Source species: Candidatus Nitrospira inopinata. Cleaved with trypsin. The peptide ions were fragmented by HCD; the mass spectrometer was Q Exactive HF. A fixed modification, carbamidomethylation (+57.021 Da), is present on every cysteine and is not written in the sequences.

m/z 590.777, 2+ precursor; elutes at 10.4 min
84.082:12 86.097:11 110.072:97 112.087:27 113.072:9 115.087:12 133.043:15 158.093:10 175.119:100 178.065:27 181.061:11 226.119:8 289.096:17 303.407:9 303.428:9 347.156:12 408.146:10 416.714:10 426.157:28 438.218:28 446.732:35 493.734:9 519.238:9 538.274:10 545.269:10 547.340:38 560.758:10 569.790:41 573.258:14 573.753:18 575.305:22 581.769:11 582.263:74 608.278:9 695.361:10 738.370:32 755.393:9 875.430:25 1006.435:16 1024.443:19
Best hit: CQHYNFRR
Confidence: likely
Peak identities: 110.072 imm H, 112.087 imm R-NH3, 133.043 a1, 158.093 y1-NH3, 175.119 y1, 289.096 b2, 408.146 b3-H2O, 426.157 b3, 438.218 y6-NH3++, 446.732 y6++, 575.305 y4-NH3, 581.769 parent-H2O++, 582.263 parent-NH3++, 738.370 y5-NH3, 755.393 y5, 875.430 y6-NH3, 1006.435 b7